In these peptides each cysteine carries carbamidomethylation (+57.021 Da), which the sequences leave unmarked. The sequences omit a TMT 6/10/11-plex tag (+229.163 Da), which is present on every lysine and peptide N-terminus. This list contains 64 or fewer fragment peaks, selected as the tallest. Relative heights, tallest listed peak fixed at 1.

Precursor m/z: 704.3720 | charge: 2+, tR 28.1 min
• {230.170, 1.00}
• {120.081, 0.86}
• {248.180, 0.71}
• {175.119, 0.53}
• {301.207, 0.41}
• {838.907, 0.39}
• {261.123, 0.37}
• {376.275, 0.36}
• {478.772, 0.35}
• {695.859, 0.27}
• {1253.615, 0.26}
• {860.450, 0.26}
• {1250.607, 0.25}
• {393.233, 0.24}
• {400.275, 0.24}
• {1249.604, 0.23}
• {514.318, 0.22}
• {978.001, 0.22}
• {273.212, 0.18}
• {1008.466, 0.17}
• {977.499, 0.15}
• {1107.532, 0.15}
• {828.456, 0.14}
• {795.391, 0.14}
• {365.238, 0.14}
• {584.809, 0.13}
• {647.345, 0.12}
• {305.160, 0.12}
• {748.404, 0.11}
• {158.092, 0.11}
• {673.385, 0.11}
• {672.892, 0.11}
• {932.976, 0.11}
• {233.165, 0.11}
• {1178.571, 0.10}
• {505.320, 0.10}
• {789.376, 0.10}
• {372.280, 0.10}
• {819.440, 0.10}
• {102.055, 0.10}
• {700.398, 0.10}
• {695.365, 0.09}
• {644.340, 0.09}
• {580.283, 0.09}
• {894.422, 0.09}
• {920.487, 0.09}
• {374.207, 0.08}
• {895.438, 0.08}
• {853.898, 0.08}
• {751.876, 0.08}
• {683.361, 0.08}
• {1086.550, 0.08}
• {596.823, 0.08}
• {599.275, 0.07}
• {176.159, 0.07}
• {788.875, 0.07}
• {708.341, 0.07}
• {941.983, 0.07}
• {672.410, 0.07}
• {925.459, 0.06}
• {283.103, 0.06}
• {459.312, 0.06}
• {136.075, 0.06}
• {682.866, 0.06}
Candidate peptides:
* AVNWQGGGSFR | 99%
Precursor mass error: +2.6 ppm
Share of listed intensity explained: 43%
Bond coverage: 7 of 10
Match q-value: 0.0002
Protein match: Site-specific DNA-methyltransferase (E8L03_10895, A0ABX6NIG6)
Organism: Oceanidesulfovibrio marinus
Observed mass: 1406.729 Da
Order not shown by the fragments: G6-S9
Matched peaks: cleaved tag (230.17), imm. F (120.08), y1 (175.12), b1 (301.21), prec-17^2 (695.86), b2 (400.28), b3 (514.32), a1 (273.21), y9 (1008.47), y10 (1107.53), b5 (828.46), y2-17 (305.16), y1-17 (158.09), a2 (372.28), b4 (700.40), prec-18^2 (695.37), y6 (580.28), y8 (894.42), b9 (1086.55), y7 (708.34)

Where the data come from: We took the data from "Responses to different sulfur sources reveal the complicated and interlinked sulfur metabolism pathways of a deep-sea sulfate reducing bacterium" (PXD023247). Species of origin: Oceanidesulfovibrio marinus. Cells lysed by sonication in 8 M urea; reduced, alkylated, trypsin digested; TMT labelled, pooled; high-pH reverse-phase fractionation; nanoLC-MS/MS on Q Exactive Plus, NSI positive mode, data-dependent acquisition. Sample details: run type: fraction series; strain: CS1; material: cells. Protein cleavage by trypsin. The instrument was Q Exactive Plus, and the fragmentation method was HCD.